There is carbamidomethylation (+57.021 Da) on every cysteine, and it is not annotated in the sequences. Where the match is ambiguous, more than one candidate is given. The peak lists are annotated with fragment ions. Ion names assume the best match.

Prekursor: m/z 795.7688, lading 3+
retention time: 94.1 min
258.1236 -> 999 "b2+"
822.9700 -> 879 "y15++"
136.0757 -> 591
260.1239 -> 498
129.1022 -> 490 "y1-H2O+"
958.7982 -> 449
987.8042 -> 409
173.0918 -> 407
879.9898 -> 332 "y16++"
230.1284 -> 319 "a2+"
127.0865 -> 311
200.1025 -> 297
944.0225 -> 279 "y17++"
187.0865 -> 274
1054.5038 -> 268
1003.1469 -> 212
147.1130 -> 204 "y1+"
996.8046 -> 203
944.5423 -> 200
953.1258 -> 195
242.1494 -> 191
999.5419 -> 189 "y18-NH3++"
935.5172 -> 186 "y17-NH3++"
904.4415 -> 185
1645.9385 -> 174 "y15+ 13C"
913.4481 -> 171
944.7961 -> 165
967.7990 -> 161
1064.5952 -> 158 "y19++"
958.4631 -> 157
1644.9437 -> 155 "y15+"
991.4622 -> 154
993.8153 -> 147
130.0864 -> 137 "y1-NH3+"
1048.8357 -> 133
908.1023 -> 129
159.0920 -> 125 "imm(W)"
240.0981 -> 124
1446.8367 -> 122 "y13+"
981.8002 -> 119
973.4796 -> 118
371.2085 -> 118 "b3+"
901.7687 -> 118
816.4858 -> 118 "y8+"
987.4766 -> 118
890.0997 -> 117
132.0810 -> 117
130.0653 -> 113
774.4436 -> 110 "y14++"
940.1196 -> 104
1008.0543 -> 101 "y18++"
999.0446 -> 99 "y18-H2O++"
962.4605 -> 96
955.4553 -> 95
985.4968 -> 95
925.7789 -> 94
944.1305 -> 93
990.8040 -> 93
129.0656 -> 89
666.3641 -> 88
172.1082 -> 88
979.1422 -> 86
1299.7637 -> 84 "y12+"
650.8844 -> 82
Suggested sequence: AWLQQNPTFEVVRPGTLSTIK, probability 0.99
Modifications: none; Elemental formula: C109H173N29O31; Calculated monoisotopic mass: 2384.2852 Da; Matched intensity: 40%; Cleavages seen: 10 of 20; Organism: Trichoplusia ni; Residues whose order the peaks leave open: A1-W2, E10-R13, P14-I20

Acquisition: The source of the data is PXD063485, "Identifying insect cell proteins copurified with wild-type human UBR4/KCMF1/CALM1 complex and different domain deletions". The sample was obtained from Trichoplusia ni. Sample conditions: strain: High Five cells; material: purified recombinant human UBR4/KCMF1/CALM1 complex with copurified insect proteins; extract: HisTrap affinity and size-exclusion purification. The enzyme used for digestion was trypsin. Note that the data were acquired on Orbitrap Exploris 480 with HCD fragmentation.